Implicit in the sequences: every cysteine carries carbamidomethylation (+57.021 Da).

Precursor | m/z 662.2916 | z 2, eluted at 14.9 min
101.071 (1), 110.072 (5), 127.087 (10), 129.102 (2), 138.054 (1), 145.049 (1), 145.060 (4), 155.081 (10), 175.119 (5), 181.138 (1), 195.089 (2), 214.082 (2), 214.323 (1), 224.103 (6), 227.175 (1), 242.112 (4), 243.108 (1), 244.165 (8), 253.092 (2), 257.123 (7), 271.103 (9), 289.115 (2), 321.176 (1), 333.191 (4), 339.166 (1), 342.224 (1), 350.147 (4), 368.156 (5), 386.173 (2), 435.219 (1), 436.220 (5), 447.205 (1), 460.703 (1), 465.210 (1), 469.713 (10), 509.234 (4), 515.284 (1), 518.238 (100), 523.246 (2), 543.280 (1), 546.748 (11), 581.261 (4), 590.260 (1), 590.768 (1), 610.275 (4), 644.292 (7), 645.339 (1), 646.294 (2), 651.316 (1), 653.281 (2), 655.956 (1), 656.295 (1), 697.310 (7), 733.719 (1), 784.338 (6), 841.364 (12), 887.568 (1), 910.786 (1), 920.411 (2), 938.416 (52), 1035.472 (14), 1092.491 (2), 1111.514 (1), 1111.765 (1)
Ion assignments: 175.119 (y1+ +R), 436.220 (y4+ +SSS), 523.246 (y5+ +S), 610.275 (y6+ +S), 697.310 (y7+ +S), 784.338 (y8+ +S), 841.364 (y9+ +G), 938.416 (y10+ +P), 469.713 (y10++), 1035.472 (y11+ +P), 518.238 (y11++), 1092.491 (y12+ +G), 546.748 (y12++), 590.260 (y13++ +S), 145.060 (b2+ +GS), 289.115 (b4+ +SG), 920.411 (y10-H2O+), 460.703 (y10-H2O++), 509.234 (y11-H2O++), 581.261 (y13-H2O++), 214.082 (b3-H2O+), 271.103 (b4-H2O+), 368.156 (b5-H2O+), 465.210 (b6-H2O+), 653.281 (precursor-H2O++), 127.087 (int GP-CO), 155.081 (int GP), 224.103 (int SGP-H2O), 242.112 (int SGP), 339.166 (int SGPP)
Peptide candidates:
  GSSGPPGSSSSSSSR	firm
Precursor mass error: -0.9 ppm; Share of listed intensity explained: 81%; Backbone bonds with an ion: 11 of 14; Stretches of unproven order: G1-S2

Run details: Taxonomy: Homo sapiens. The sample: strain: HCA2-hTert; material: primary fibroblasts; genotype: ATG5 knockout; treatment: heavy SILAC labeling (13C6 Arg, 13C6 Lys); time: 4 days of labeling; medium: SILAC MEM with 15% dialyzed FBS; setting: confluent quiescent culture; fraction: 2. Note that fragmentation was by HCD.